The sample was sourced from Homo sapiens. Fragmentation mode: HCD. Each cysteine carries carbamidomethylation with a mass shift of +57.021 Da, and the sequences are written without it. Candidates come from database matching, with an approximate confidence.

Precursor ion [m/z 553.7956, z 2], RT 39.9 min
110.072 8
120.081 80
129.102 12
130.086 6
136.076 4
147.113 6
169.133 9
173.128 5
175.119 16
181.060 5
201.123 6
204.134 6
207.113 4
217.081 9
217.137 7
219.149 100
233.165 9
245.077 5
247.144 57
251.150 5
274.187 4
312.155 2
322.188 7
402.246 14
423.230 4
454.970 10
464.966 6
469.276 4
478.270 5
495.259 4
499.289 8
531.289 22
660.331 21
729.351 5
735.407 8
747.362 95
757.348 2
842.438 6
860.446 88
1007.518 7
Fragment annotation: 175.119 y1+; 274.187 y2+; 402.246 y3+; 531.289 y4+; 660.331 y5+; 747.362 y6+; 860.446 y7+; 1007.518 y8+; 247.144 b2+; 729.351 y6-H2O+; 842.438 y7-H2O+; 495.259 y8-H2O++; 219.149 a2+; 173.128 int. LS-CO; 201.123 int. LS; 217.081 int. SE; 120.081 imm. F
Rank 1: VFLSEEQVR, secure, 99%
Calculated monoisotopic mass: 1105.5768 Da
Error: -0.1 ppm
Matched intensity: 79%
Taxon: Homo sapiens
Residues whose order the peaks leave open: none